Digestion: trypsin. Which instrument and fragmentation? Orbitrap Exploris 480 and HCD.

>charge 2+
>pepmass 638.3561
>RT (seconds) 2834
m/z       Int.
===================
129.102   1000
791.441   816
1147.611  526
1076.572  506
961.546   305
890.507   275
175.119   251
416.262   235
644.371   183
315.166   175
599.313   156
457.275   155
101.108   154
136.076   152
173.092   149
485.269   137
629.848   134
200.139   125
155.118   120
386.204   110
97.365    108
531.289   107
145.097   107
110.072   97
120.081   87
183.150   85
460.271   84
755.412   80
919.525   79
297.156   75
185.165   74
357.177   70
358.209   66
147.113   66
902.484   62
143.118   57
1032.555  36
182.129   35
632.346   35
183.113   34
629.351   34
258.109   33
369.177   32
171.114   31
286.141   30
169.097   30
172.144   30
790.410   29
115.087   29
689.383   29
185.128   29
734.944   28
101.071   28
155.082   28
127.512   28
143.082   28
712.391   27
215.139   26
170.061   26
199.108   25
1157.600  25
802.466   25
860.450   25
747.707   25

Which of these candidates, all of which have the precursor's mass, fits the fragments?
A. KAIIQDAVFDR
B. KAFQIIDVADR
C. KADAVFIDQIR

Option C. Ion matches (b and y): 4 for A, 4 for B and 15 for C.

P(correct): 0.99
Annotated peaks: 175.119 y1, 416.262 y3, 531.289 y4, 644.371 y5, 791.441 y6, 890.507 y7, 961.546 y8, 1076.572 y9, 1147.611 y10, 200.139 b2, 315.166 b3, 386.204 b4, 485.269 b5, 632.346 b6, 860.450 b8, 182.129 b2-H2O, 183.113 b2-NH3, 297.156 b3-H2O, 369.177 b4-NH3, 101.108 a1, 172.144 a2, 358.209 a4, 457.275 a5, 629.351 p-H2O++, 629.848 p-NH3++, 143.118 internal-AV-CO, 171.114 internal-AV, 258.109 internal-ADA, 286.141 internal-DAV, 357.177 internal-IDQ, 101.071 Imm-Q, 120.081 Imm-F